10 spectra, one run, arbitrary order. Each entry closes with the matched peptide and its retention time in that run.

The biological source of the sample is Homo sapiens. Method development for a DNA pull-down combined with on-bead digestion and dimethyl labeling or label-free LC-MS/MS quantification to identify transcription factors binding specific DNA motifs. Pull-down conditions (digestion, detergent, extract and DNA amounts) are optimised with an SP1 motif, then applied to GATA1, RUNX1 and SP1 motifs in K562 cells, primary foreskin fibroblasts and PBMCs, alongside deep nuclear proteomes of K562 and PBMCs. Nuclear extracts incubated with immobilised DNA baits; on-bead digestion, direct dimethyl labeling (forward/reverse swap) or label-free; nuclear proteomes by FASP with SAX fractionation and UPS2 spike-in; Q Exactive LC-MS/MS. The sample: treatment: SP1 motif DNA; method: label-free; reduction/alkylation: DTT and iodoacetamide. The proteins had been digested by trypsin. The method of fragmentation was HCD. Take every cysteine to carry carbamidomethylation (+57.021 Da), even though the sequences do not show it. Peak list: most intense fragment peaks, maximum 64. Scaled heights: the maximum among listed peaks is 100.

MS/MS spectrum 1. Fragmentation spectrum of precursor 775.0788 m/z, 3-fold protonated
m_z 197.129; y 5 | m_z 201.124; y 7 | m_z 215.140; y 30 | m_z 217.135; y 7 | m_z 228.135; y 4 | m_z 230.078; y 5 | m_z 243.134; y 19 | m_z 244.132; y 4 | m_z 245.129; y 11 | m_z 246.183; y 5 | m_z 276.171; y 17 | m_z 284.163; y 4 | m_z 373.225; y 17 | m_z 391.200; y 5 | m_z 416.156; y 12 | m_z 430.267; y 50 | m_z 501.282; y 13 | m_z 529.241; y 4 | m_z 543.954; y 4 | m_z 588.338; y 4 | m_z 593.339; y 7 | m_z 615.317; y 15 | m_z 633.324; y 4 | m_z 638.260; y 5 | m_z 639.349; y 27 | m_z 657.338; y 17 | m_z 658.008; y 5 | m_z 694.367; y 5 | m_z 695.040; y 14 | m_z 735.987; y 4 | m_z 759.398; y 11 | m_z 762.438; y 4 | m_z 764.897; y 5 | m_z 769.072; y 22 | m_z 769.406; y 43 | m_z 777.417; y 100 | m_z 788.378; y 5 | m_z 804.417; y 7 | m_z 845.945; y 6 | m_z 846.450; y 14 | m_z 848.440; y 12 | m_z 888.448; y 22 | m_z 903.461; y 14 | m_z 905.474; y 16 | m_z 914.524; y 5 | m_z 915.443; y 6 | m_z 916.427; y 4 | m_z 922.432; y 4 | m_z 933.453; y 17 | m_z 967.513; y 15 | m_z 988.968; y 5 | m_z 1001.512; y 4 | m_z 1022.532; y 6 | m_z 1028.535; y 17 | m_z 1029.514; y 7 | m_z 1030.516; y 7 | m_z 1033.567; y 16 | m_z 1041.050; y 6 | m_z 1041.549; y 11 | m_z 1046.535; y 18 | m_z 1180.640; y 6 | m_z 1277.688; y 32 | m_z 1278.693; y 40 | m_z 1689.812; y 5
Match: ELFKDWNIPFKQPSYPSVK [99%]
Fragment matches:
* 215.140 = a2
* 217.135 = int. PF-CO
* 228.135 = int. NI
* 243.134 = b2
* 244.132 = int. KD
* 245.129 = int. PF
* 246.183 = y2
* 276.171 = int. FK
* 284.163 = int. PSV
* 373.225 = int. PFK
* 391.200 = int. FKD
* 416.156 = int. DWN
* 430.267 = y4
* 501.282 = int. PFKQ
* 529.241 = int. DWNI
* 593.339 = y5
* 615.317 = b5-H2O
* 633.324 = b5
* 639.349 = y11++
* 694.367 = y17+++
* 759.398 = y7-H2O
* 764.897 = b12-H2O++
* 769.072 = p-H2O+++
* 769.406 = p-NH3+++
* 777.417 = y7
* 845.945 = y14++
* 888.448 = y8-NH3
* 903.461 = y15++
* 905.474 = y8
* 915.443 = b7-H2O
* 916.427 = b7-NH3
* 933.453 = b7
* 967.513 = y16++
* 1028.535 = b8-H2O
* 1029.514 = b8-NH3
* 1030.516 = b17-H2O++
* 1033.567 = y9
* 1041.050 = y17++
* 1041.549 = y17++ 13C
* 1046.535 = b8
* 1180.640 = y10
* 1277.688 = y11
* 1278.693 = y11 13C
tR = 96.1 min

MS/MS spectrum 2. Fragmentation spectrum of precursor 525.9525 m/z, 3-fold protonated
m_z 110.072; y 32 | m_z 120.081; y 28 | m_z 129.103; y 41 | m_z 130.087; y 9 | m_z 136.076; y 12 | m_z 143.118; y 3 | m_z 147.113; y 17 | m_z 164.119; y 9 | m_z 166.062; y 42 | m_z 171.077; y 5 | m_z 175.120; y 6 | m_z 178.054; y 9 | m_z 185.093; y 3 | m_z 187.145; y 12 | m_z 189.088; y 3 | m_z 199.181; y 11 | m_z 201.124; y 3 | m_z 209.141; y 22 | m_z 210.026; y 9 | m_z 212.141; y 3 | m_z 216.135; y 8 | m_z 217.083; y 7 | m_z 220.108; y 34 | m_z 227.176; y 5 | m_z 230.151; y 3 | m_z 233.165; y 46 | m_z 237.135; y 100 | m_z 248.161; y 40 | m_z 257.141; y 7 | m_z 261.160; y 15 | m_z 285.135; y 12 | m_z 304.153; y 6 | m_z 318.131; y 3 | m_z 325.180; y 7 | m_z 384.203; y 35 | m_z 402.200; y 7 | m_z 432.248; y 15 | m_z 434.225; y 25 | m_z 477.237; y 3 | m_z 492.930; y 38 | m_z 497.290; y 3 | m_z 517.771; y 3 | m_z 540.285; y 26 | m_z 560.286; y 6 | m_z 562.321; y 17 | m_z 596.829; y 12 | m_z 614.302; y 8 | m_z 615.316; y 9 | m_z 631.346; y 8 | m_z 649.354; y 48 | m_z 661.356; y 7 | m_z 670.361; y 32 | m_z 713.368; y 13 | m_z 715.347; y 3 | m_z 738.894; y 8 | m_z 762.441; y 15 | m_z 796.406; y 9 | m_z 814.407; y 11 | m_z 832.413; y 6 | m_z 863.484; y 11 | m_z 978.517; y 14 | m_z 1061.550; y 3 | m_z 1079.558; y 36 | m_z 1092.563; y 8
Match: VHFITDTLSKGETK [99%]
Fragment matches:
* 110.072 = imm. H
* 120.081 = imm. F
* 129.103 = y1-H2O
* 130.087 = y1-NH3
* 147.113 = y1
* 189.088 = int. TD-CO
* 201.124 = int. LS
* 209.141 = a2
* 216.135 = int. SK
* 217.083 = int. TD
* 230.151 = y2-H2O
* 233.165 = int. FI-CO
* 237.135 = b2
* 248.161 = y2
* 257.141 = int. HF-CO
* 261.160 = int. FI
* 285.135 = int. HF
* 318.131 = int. TDT
* 325.180 = y6++
* 384.203 = b3
* 402.200 = int. SKGE
* 432.248 = y8++
* 434.225 = y4
* 477.237 = int. FITD
* 492.930 = y13+++
* 497.290 = b4
* 540.285 = y10++
* 562.321 = y5
* 596.829 = y11++
* 631.346 = y6-H2O
* 649.354 = y6
* 661.356 = y12-H2O++
* 670.361 = y12++
* 713.368 = b6
* 738.894 = y13++
* 762.441 = y7
* 796.406 = b7-H2O
* 814.407 = b7
* 863.484 = y8
* 978.517 = y9
* 1061.550 = y10-H2O
* 1079.558 = y10
tR = 47.5 min

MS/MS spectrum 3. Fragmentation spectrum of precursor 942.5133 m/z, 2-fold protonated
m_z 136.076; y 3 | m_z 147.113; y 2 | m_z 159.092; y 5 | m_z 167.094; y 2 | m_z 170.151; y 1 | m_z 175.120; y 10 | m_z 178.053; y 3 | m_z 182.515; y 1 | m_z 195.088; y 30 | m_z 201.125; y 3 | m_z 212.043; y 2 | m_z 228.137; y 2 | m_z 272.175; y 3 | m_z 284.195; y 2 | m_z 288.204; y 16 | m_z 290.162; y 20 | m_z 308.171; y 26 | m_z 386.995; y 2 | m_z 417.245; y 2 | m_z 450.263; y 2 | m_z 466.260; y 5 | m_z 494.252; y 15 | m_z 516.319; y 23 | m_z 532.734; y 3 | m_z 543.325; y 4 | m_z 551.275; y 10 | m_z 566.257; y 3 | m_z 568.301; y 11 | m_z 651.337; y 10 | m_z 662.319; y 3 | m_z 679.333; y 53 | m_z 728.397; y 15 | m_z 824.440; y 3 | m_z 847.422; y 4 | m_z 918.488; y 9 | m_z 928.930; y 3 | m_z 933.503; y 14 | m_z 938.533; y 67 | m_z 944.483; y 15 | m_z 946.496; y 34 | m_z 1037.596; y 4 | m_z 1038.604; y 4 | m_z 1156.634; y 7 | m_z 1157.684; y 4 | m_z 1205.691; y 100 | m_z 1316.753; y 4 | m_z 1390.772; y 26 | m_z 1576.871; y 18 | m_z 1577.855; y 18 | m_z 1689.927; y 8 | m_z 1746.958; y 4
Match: HGLWGQPAVPLPDVELR [99%]
Fragment matches:
* 159.092 = imm. W
* 167.094 = a2
* 175.120 = y1
* 195.088 = b2
* 288.204 = y2
* 290.162 = b3-H2O
* 308.171 = b3
* 417.245 = y3
* 466.260 = a4
* 494.252 = b4
* 516.319 = y4
* 551.275 = b5
* 651.337 = a6
* 679.333 = b6
* 728.397 = y6
* 847.422 = b8
* 933.503 = p-H2O++
* 938.533 = y8
* 946.496 = b9
* 1037.596 = y9
* 1038.604 = y9 13C
* 1156.634 = b11
* 1205.691 = y11
* 1390.772 = y13
* 1689.927 = y15
* 1746.958 = y16
tR = 100.1 min

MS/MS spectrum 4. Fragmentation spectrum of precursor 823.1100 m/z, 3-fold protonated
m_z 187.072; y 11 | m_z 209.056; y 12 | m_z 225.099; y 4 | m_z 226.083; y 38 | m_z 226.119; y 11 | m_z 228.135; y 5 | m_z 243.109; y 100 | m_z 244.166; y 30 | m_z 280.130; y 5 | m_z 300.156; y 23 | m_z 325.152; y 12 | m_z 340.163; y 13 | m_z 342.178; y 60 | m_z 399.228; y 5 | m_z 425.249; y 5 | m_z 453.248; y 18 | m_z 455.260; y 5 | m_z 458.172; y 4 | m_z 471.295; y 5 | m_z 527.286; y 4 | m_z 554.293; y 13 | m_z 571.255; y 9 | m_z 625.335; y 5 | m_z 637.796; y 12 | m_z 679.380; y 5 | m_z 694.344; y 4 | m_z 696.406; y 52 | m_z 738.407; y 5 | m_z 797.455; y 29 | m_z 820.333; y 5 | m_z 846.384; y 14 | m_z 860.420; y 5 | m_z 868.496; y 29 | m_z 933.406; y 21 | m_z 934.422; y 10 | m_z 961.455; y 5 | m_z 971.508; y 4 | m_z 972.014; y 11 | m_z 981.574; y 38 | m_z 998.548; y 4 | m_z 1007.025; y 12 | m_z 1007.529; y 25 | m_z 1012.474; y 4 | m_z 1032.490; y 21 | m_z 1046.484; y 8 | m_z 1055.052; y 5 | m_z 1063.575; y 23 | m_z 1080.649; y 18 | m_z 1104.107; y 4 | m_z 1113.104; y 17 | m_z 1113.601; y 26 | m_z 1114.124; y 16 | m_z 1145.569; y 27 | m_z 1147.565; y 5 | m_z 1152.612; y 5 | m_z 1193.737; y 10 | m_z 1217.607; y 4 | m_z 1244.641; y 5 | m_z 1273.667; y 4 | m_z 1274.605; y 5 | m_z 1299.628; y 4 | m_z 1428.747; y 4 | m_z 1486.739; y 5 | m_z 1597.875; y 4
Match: NQVLATYMSHELVLATPQNLPK [99%]
Fragment matches:
* 225.099 = b2-H2O
* 226.083 = b2-NH3
* 226.119 = int. PQ
* 228.135 = int. QV
* 243.109 = b2
* 244.166 = y2
* 325.152 = b3-NH3
* 340.163 = int. PQN
* 342.178 = b3
* 399.228 = y7++
* 453.248 = int. PQNL
* 455.260 = b4
* 471.295 = y4
* 637.796 = b11++
* 679.380 = y6-NH3
* 694.344 = b12++
* 696.406 = y6
* 797.455 = y7
* 868.496 = y8
* 971.508 = y17++
* 981.574 = y9
* 1007.025 = y18++
* 1007.529 = y18++ 13C
* 1055.052 = y19-NH3++
* 1063.575 = y19++
* 1080.649 = y10
* 1104.107 = y20-H2O++
* 1113.104 = y20++
* 1113.601 = y20++ 13C
* 1193.737 = y11
* 1274.605 = b11
* 1486.739 = b13
tR = 103.3 min

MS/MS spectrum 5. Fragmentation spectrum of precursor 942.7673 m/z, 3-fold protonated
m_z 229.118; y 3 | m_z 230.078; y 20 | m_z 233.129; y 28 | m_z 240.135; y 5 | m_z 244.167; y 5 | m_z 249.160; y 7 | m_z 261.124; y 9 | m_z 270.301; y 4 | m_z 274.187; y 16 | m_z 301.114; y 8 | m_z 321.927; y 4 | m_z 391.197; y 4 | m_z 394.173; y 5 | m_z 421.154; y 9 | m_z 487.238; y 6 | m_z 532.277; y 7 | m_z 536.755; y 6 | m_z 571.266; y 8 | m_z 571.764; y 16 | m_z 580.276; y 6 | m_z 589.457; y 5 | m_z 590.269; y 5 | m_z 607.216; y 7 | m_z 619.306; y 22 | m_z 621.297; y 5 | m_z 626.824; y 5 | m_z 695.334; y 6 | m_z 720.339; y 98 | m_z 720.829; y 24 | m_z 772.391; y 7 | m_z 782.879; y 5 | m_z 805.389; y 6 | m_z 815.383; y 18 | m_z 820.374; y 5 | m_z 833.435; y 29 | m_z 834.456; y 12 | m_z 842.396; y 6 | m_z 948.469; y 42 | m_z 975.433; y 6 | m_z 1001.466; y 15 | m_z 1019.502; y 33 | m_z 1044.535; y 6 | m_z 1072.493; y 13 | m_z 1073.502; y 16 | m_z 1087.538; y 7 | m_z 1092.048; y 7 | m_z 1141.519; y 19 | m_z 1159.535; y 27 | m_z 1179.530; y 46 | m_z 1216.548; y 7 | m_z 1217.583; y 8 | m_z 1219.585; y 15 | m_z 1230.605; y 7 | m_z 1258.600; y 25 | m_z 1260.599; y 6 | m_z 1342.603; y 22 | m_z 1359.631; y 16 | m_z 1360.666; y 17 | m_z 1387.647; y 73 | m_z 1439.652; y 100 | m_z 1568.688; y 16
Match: NDAPNRFWASVEPYCADITSEEVR [99%]
Fragment matches:
* 229.118 = int. VE
* 230.078 = b2
* 233.129 = int. PY-CO
* 261.124 = int. PY
* 274.187 = y2
* 301.114 = b3
* 421.154 = int. PYC
* 532.277 = y4
* 536.755 = b9++
* 571.266 = b10-H2O++
* 571.764 = b10-NH3++
* 580.276 = b10++
* 590.269 = y10++
* 607.216 = int. PYCAD
* 619.306 = y5
* 621.297 = b11-NH3++
* 720.339 = y6
* 772.391 = int. PNRFWA
* 815.383 = b7
* 833.435 = y7
* 948.469 = y8
* 1001.466 = b8
* 1019.502 = y9
* 1072.493 = b9
* 1073.502 = b9 13C
* 1141.519 = b10-H2O
* 1159.535 = b10
* 1179.530 = y10
* 1230.605 = a11
* 1258.600 = b11
* 1342.603 = y11
* 1387.647 = b12
* 1439.652 = y12
* 1568.688 = y13
tR = 98.0 min

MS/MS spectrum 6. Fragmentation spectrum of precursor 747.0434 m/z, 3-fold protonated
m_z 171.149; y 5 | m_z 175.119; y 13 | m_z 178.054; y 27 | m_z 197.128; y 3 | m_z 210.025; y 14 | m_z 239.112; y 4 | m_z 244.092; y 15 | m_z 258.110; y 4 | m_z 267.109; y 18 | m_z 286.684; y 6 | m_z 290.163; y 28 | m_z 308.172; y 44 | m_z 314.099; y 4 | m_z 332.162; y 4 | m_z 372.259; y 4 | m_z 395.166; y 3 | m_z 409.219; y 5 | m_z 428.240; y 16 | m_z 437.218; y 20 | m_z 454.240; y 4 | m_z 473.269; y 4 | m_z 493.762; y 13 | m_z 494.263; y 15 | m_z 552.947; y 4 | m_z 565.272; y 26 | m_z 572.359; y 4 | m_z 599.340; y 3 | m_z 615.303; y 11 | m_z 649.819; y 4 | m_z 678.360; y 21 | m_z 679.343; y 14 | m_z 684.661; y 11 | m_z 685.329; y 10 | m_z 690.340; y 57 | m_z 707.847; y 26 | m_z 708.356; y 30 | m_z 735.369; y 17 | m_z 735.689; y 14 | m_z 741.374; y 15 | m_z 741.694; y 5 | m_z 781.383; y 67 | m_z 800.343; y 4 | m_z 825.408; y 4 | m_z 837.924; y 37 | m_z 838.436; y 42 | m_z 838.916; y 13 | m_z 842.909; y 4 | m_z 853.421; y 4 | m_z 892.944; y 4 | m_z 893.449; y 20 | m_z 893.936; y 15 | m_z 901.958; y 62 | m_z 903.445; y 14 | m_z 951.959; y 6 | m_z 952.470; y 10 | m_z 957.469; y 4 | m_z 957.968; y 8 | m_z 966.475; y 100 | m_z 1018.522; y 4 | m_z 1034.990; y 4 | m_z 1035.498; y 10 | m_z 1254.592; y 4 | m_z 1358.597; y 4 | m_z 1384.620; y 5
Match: GLHEQIFGQGGEMPGEAAVRR [99%]
Fragment matches:
* 175.119 = y1
* 239.112 = int. HE-CO
* 244.092 = int. GGE
* 258.110 = int. EQ
* 267.109 = int. HE
* 286.684 = y5++
* 290.163 = b3-H2O
* 308.172 = b3
* 395.166 = int. HEQ
* 409.219 = a4
* 428.240 = y8++
* 437.218 = b4
* 493.762 = y9++
* 494.263 = y9++ 13C
* 565.272 = b5
* 572.359 = y5
* 615.303 = y12++
* 678.360 = b6
* 679.343 = y13++
* 690.340 = y19+++
* 707.847 = y14++
* 708.356 = y14++ 13C
* 741.374 = p-NH3+++
* 781.383 = y15++
* 837.924 = y16++
* 892.944 = y17-H2O++
* 893.449 = y17-NH3++
* 901.958 = y17++
* 957.469 = y18-H2O++
* 957.968 = y18-NH3++
* 966.475 = y18++
* 1034.990 = y19++
* 1035.498 = y19++ 13C
* 1384.620 = b13
tR = 62.1 min

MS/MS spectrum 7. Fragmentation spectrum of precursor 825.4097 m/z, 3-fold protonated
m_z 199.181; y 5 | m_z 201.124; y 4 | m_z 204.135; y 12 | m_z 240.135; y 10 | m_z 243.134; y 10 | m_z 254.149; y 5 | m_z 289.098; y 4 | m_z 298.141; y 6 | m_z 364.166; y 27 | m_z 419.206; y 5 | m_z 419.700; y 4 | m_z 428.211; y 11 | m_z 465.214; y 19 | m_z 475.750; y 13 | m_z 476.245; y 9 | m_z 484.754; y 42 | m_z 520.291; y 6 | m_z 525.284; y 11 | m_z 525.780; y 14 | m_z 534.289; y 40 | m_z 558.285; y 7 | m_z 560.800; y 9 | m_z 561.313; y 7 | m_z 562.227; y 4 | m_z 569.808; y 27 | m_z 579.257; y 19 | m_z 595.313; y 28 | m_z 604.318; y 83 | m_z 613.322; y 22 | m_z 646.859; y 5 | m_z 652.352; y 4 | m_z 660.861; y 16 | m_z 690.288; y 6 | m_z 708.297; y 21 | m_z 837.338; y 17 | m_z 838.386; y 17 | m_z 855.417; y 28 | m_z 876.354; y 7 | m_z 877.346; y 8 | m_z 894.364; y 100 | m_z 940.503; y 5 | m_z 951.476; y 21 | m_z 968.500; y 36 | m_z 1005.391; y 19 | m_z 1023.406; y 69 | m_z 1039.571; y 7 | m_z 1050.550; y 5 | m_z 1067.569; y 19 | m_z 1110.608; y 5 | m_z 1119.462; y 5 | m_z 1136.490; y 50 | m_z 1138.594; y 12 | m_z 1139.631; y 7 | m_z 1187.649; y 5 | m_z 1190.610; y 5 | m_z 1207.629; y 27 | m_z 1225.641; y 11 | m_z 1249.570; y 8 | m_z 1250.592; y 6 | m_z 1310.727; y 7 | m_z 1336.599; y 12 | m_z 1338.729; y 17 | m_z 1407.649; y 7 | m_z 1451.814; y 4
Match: QCIRPAEIVASLLEGEENTCGK [99%]
Fragment matches:
* 201.124 = int. SL
* 204.135 = y2
* 243.134 = int. EI
* 289.098 = b2
* 298.141 = int. PAE
* 364.166 = y3
* 419.206 = b7-H2O++
* 419.700 = b7-NH3++
* 428.211 = b7++
* 465.214 = y4
* 475.750 = b8-H2O++
* 476.245 = b8-NH3++
* 484.754 = b8++
* 525.284 = b9-H2O++
* 525.780 = b9-NH3++
* 534.289 = b9++
* 558.285 = b4
* 560.800 = b10-H2O++
* 562.227 = y5-NH3
* 569.808 = b10++
* 579.257 = y5
* 604.318 = b11-H2O++
* 613.322 = b11++
* 660.861 = b12-H2O++
* 690.288 = y6-H2O
* 708.297 = y6
* 837.338 = y7
* 838.386 = b7-NH3
* 855.417 = b7
* 876.354 = y8-H2O
* 877.346 = y8-NH3
* 894.364 = y8
* 940.503 = a8
* 951.476 = b8-NH3
* 968.500 = b8
* 1005.391 = y9-H2O
* 1023.406 = y9
* 1039.571 = a9
* 1050.550 = b9-NH3
* 1067.569 = b9
* 1119.462 = y10-NH3
* 1136.490 = y10
* 1207.629 = b11-H2O
* 1225.641 = b11
* 1249.570 = y11
* 1310.727 = a12
* 1336.599 = y12
* 1338.729 = b12
* 1407.649 = y13
* 1451.814 = b13
tR = 109.6 min

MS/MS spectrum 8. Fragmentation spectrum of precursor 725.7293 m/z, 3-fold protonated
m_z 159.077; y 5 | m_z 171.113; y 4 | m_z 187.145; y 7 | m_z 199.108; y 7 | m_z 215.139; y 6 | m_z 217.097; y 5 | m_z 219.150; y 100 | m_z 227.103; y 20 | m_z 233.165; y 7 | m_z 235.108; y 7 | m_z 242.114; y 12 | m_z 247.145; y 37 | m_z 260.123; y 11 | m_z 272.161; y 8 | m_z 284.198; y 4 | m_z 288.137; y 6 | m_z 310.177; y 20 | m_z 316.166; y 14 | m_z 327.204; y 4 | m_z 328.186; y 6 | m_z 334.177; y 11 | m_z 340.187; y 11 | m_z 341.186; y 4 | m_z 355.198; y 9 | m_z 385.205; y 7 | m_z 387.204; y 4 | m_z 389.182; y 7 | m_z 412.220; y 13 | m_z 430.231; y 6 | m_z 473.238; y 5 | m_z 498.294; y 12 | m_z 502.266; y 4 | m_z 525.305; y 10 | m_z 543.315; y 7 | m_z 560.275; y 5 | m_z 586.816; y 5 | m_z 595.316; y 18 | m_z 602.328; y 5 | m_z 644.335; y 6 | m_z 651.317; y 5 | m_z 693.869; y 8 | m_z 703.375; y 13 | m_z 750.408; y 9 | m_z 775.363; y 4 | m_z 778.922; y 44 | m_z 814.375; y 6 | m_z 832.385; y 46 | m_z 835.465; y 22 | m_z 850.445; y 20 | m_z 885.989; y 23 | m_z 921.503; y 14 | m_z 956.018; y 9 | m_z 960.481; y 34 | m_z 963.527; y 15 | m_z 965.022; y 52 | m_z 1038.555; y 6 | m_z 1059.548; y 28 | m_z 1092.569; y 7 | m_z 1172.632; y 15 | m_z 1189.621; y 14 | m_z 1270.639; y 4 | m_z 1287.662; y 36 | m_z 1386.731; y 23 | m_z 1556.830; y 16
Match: VFSATLGLVDIVKGTNSYYK [99%]
Fragment matches:
* 159.077 = int. SA
* 171.113 = int. LG
* 187.145 = int. TL-CO
* 215.139 = int. TL
* 217.097 = int. FS-H2O
* 219.150 = a2
* 235.108 = int. FS
* 242.114 = int. SAT-H2O
* 247.145 = b2
* 260.123 = int. SAT
* 272.161 = int. TLG
* 284.198 = int. LGL
* 310.177 = y2
* 316.166 = b3-H2O
* 328.186 = int. LVD
* 334.177 = b3
* 387.204 = b4-H2O
* 473.238 = y3
* 560.275 = y4
* 586.816 = y10++
* 644.335 = y11++
* 693.869 = y12++
* 750.408 = y13++
* 775.363 = y6
* 778.922 = y14++
* 814.375 = y7-H2O
* 832.385 = y7
* 835.465 = y15++
* 885.989 = y16++
* 921.503 = y17++
* 956.018 = y18-H2O++
* 960.481 = y8
* 965.022 = y18++
* 1038.555 = y19++
* 1059.548 = y9
* 1172.632 = y10
* 1270.639 = y11-NH3
* 1287.662 = y11
* 1386.731 = y12
* 1556.830 = y14
tR = 108.2 min

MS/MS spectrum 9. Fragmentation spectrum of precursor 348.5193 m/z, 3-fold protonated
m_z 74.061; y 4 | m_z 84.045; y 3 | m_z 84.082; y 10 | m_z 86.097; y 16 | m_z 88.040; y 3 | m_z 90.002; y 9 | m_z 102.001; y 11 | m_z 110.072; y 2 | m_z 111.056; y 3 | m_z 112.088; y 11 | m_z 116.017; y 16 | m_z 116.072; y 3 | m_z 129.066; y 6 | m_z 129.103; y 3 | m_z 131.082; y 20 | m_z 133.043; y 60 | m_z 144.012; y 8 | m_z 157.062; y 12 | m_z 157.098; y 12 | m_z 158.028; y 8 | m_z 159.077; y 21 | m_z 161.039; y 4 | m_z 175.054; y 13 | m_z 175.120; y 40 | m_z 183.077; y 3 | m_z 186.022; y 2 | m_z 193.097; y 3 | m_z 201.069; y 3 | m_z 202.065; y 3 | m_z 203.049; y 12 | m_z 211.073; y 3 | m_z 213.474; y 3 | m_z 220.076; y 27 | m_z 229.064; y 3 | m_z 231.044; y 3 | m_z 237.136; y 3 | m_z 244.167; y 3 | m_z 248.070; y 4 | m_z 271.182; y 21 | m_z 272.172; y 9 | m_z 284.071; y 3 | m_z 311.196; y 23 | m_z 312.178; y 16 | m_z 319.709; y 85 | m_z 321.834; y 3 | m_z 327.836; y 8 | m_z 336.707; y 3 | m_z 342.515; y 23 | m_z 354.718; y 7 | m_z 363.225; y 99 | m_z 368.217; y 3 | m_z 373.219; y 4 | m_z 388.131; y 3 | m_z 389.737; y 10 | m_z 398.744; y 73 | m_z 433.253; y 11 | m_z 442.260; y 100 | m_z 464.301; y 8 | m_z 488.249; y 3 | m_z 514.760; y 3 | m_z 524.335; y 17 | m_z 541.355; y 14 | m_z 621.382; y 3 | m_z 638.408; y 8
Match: CSASPPLRR [99%]
Fragment matches:
* 86.097 = imm. L/I
* 112.088 = imm. R-NH3
* 131.082 = int. SA-CO
* 133.043 = a1
* 159.077 = int. SA
* 175.120 = y1
* 220.076 = a2
* 248.070 = b2
* 271.182 = y4++
* 311.196 = y5-NH3++
* 319.709 = y5++
* 342.515 = p-H2O+++
* 363.225 = y6++
* 388.131 = b4-H2O
* 389.737 = y7-H2O++
* 398.744 = y7++
* 433.253 = y8-H2O++
* 442.260 = y8++
* 464.301 = int. PPLR
* 524.335 = y4-NH3
* 541.355 = y4
* 621.382 = y5-NH3
* 638.408 = y5
tR = 15.6 min

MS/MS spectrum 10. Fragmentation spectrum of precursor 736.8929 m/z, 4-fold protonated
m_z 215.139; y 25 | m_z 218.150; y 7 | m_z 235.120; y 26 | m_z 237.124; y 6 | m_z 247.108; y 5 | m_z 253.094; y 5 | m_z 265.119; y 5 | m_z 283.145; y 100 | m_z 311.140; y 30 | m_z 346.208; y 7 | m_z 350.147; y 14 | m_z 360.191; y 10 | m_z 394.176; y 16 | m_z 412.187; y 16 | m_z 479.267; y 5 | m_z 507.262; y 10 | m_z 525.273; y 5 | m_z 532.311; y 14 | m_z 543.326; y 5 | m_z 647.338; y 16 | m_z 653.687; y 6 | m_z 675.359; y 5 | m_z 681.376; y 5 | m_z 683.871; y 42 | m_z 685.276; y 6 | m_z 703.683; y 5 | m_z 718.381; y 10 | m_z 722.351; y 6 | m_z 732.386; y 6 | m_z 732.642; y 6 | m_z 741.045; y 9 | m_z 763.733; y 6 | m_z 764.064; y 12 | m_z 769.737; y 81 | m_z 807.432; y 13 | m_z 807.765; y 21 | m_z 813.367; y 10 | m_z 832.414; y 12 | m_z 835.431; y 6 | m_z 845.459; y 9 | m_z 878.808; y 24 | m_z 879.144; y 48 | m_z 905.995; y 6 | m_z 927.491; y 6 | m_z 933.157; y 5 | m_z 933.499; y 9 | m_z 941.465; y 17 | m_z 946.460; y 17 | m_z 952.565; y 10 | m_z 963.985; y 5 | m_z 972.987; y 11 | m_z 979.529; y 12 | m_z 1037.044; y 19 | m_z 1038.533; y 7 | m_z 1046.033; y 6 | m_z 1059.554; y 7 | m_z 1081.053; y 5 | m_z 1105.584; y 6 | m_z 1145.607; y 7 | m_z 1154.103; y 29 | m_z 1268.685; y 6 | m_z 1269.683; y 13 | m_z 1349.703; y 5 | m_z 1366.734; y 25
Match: FYTLIPHDFGMKKPPLLNNADSVQAK [99%]
Fragment matches:
* 215.139 = int. TL
* 218.150 = y2
* 235.120 = int. PH
* 237.124 = int. YT-CO
* 247.108 = int. YT-H2O
* 253.094 = int. HD
* 265.119 = int. YT
* 283.145 = a2
* 311.140 = b2
* 346.208 = y3
* 350.147 = int. PHD
* 394.176 = b3-H2O
* 412.187 = b3
* 507.262 = b4-H2O
* 525.273 = b4
* 532.311 = y5
* 647.338 = y6
* 675.359 = y13-NH3++
* 683.871 = y13++
* 685.276 = int. PHDFGM
* 718.381 = y7
* 732.386 = p-H2O++++
* 732.642 = p-NH3++++
* 769.737 = y21+++
* 807.432 = y22+++
* 807.765 = y22+++ 13C
* 832.414 = y8
* 878.808 = y24+++
* 879.144 = y24+++ 13C
* 905.995 = y17++
* 933.157 = y25+++
* 933.499 = y25+++ 13C
* 946.460 = y9
* 979.529 = y18++
* 1037.044 = y19++
* 1059.554 = y10
* 1105.584 = y20++
* 1154.103 = y21++
* 1269.683 = y12
* 1349.703 = y13-NH3
* 1366.734 = y13
tR = 91.6 min